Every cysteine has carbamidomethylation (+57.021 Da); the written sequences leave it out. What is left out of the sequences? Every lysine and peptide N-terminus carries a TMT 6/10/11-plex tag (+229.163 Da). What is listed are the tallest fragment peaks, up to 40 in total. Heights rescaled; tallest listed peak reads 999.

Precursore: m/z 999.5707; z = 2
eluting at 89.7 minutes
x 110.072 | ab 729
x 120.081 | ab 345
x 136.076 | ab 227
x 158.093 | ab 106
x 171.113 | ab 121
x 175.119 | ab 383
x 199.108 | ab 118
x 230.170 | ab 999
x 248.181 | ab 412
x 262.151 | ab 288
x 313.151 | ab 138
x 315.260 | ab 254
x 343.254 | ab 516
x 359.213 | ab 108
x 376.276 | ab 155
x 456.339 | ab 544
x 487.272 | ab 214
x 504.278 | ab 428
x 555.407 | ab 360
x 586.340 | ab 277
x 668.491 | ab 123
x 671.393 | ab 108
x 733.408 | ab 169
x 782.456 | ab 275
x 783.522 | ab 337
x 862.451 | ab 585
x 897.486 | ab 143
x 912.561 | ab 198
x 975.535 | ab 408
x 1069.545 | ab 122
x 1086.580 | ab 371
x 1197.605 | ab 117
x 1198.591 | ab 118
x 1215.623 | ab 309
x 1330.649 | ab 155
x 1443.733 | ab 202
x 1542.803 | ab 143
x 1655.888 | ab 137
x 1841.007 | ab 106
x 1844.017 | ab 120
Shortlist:
- LLVLDEPTVGLDIESR: very high
Modified residues: only the fixed ones; Monoisotopic mass: 1997.1248 Da; Matched intensity: 59%; Bond coverage: 9 of 15; Protein: ATPase (Synpcc7942_2148, Q31L91); Residues: 156-171
Fragment ions:
y1	175.119
y2	262.151
y4	504.278
y10	1086.580
y11	1215.623
y12	1330.649
y13	1443.733
y14	1542.803
y15	1655.888
b1	343.254
b2	456.339
b3	555.407
b4	668.491
b5	783.522
b6	912.561
y1-NH3	158.093
y10-NH3	1069.545
y11-H2O	1197.605
y11-NH3	1198.591
a1	315.260
int GL	171.113
int PT	199.108
tag ion	230.170

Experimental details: The sample material stems from Synechococcus elongatus PCC 7942 = FACHB-805. The sample: strain: PCC 7942; method: TMT labelling, nanoLC-MS/MS Q Exactive HF-X, HCD DDA; mixed conditions: uninduced, 2 h induced, 4 h induced degron system (3 replicates each). Proteolysis was carried out with trypsin.